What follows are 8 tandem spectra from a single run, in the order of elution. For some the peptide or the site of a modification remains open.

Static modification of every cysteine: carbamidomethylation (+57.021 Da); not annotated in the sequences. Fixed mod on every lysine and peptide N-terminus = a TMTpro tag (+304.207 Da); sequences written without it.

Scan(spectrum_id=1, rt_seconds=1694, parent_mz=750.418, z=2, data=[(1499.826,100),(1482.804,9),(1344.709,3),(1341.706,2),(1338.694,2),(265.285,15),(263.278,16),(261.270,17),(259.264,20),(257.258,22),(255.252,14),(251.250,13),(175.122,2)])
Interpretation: ENESEKR
Match probability: 55%
Other candidates: other (45%)
Fragment annotation: 175.122 [y1], 1499.826 [parent]

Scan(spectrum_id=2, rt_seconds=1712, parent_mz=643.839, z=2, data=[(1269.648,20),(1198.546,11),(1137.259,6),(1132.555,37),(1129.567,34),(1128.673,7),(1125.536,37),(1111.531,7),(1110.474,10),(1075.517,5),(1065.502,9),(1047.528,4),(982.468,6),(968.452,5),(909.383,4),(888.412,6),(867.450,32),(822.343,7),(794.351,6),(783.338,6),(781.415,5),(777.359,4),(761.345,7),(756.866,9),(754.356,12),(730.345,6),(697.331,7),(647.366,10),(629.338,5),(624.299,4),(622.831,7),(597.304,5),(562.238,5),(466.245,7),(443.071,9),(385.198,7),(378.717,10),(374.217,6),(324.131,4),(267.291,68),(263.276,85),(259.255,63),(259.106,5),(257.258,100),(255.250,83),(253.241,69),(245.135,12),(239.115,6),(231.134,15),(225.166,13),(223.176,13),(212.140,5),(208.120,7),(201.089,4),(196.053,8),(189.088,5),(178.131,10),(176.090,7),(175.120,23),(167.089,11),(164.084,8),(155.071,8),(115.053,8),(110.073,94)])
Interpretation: DLGGHEQAR
Match probability: 80%
Other candidates: other (20%)
Fragment annotation: 110.073 [H immonium], 175.120 [y1], 374.217 [y3], 647.366 [b4], 697.331 [y6], 754.356 [y7], 867.450 [y8]

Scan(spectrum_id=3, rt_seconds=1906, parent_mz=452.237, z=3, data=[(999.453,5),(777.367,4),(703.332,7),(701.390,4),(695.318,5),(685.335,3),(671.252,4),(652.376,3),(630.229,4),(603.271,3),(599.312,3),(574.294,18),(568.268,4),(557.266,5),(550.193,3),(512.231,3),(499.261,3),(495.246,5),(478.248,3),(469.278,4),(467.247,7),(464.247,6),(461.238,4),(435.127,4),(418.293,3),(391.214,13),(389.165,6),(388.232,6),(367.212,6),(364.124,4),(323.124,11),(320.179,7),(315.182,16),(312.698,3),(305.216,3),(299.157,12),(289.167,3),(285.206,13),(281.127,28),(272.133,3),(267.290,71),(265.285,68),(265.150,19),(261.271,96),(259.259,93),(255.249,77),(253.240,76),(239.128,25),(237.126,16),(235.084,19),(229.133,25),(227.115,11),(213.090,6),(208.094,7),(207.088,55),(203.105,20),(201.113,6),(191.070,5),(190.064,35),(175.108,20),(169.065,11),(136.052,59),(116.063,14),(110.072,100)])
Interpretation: no peptide assigned

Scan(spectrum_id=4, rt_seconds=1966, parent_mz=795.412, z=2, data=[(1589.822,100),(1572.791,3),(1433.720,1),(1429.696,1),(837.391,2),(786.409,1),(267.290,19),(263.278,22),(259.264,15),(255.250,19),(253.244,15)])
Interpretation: NSSEDQSSK
Match probability: 60%
Other candidates: other (40%)
Fragment annotation: 786.409 [parent-H2O 2+], 837.391 [b5], 1589.822 [parent]

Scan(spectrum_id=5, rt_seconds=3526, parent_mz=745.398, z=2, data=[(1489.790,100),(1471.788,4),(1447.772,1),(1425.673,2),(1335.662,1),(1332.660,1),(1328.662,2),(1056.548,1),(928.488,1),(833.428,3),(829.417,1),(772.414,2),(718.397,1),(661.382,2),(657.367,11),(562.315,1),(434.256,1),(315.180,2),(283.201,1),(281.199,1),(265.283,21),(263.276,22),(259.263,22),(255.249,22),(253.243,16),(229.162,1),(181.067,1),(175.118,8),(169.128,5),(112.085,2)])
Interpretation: EAGVGN[Deamidated]GASAPVR
Match probability: 90%
Fragment annotation: 175.118 [y1], 434.256 [b1], 562.315 [b3], 657.367 [y7], 661.382 [b4], 718.397 [b5], 829.417 [y9], 833.428 [b6], 928.488 [y10], 1056.548 [y12], 1489.790 [parent]

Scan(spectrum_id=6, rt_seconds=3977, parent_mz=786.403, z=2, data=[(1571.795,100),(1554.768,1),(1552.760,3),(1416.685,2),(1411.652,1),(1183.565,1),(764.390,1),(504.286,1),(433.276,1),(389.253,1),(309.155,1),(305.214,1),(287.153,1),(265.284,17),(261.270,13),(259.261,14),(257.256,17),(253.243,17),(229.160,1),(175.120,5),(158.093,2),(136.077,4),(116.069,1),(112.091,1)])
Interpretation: QATNYGEDLTR
Match probability: 90%
Fragment annotation: 136.077 [Y immonium], 158.093 [y1-NH3], 175.120 [y1], 305.214 [whole tag], 389.253 [y3], 433.276 [b1], 504.286 [y4], 1183.565 [b8]

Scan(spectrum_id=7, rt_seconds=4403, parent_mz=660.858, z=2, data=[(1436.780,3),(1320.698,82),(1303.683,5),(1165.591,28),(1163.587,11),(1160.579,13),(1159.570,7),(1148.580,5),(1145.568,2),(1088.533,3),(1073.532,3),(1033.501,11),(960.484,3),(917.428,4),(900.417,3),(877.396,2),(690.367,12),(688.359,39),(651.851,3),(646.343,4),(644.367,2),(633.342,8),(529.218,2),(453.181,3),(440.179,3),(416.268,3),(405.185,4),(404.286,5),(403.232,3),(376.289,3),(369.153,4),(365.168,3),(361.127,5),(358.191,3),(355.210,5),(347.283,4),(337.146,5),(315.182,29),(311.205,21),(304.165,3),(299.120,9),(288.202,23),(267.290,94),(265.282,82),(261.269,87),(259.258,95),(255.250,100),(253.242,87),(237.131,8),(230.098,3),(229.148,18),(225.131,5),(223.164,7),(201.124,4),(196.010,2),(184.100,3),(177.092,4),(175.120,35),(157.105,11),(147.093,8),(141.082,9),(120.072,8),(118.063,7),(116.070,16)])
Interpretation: VNDGVEDLR
Match probability: 75%
Other candidates: other (25%)
Fragment annotation: 175.120 [y1], 288.202 [y2], 376.289 [a1], 403.232 [y3], 404.286 [b1], 633.342 [b3], 651.851 [parent-H2O 2+], 688.359 [y6], 690.367 [b4], 900.417 [y8-NH3], 917.428 [y8], 1033.501 [b7], 1320.698 [parent]

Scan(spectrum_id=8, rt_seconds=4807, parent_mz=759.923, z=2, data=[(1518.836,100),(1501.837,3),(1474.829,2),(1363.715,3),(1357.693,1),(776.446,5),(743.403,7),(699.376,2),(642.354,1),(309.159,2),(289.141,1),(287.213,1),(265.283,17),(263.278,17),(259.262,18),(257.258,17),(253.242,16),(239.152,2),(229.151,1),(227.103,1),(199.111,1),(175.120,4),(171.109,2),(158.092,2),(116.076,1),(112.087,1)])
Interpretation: SVVADTPELQR
Match probability: 85%
Other candidates: other (15%)
Fragment annotation: 112.087 [R-NH3 immonium], 158.092 [y1-NH3], 175.120 [y1], 642.354 [y5], 743.403 [y6], 776.446 [b5], 1518.836 [parent]

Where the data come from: Organism(s): Cricetulus griseus. Conditions of this sample: run type: fraction series; strain: CHO-K1 GS; material: cells; extract: tryptic peptides, high pH reversed-phase fraction; fraction: fraction 1. The digest was prepared with trypsin. Acquired on timsTOF Pro.